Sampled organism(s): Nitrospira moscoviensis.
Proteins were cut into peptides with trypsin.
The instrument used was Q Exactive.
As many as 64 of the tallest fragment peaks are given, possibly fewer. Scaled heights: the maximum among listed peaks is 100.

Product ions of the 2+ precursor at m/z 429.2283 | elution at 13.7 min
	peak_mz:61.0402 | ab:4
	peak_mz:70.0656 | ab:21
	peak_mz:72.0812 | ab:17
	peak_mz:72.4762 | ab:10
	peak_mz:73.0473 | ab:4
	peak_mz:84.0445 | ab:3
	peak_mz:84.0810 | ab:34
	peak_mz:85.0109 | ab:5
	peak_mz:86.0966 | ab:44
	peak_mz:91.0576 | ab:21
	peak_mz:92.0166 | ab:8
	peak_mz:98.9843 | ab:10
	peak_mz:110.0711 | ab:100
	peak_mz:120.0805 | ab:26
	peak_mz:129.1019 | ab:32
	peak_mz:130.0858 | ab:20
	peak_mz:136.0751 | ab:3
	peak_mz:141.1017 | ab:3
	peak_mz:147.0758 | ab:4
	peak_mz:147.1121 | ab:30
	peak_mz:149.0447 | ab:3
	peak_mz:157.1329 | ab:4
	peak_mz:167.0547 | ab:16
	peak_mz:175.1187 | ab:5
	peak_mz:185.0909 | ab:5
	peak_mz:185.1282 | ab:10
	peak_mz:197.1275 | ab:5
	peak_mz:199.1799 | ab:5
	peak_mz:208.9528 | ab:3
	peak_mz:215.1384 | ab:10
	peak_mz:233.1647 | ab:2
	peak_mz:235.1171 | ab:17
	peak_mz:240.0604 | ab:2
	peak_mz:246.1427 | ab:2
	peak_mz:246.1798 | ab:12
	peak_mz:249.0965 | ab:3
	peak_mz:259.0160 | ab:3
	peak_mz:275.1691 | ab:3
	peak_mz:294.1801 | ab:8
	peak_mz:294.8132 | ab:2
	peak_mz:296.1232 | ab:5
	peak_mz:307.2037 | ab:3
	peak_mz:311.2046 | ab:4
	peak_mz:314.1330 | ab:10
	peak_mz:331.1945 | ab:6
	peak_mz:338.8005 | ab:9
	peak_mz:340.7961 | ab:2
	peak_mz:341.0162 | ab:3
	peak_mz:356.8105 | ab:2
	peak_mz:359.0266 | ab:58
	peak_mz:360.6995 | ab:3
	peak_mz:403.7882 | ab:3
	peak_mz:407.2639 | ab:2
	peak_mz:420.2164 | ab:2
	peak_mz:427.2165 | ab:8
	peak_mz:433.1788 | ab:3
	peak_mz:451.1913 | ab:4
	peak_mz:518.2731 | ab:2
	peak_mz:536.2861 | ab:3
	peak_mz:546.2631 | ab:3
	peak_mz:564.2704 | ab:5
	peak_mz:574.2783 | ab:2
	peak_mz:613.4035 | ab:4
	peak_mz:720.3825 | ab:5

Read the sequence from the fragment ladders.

The precursor m/z of 429.2283 at charge 2+ translates to a neutral mass of 856.442 Da.

y ladder, starting at 19.018 for water plus a proton, read from the C-terminus:
y1 147.1121: +128.0943 = K
y2 294.1801: +147.0680 = F
y3 407.2639: +113.0838 = L/I
y 720.3825: +313.1186 = residues not identified by this step
From the end of the y ladder to the whole peptide (MH+): 137.07 = H

b ladder (N-terminus first), start = proton (1.007):
b2 235.1171: +234.1098 = possibly A + Y, or F + S, or H + P
b4 451.1913: +216.0742 = possibly C + L/I, or D + T, or E + S
b5 564.2704: +113.0791 = L/I
End of the b ladder to MH+ - H2O: 275.17 = possibly F + K

Given the precursor mass, the b ion at 235.1171 and the y ion at 720.3825 break bonds that are 97.04 apart: P

Result: HP<216.0742>LFK, incomplete where a mass is shown. Read L as L or I.

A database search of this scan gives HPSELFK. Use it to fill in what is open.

216.0742 = SE (calculated 216.075)
Calculated mass 856.444 Da; observed 856.442 Da.

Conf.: almost certain
Fragment matches: y1 at 147.1121; y2 at 294.1801; y3 at 407.2639; y6 at 720.3825; y6++ at 360.6995; b2 at 235.1171; b4 at 451.1913; b5 at 564.2704; y1-H2O at 129.1019; y1-NH3 at 130.0858; b4-H2O at 433.1788; b5-H2O at 546.2631; prec-H2O++ at 420.2164; internal PS at 185.0909; internal PSE-H2O at 296.1232; internal PSE at 314.1330; internal PSEL at 427.2165; immonium P at 70.0656; immonium E-H2O at 84.0445; immonium K-NH3 at 84.0810; immonium L/I at 86.0966; immonium H at 110.0711; immonium F at 120.0805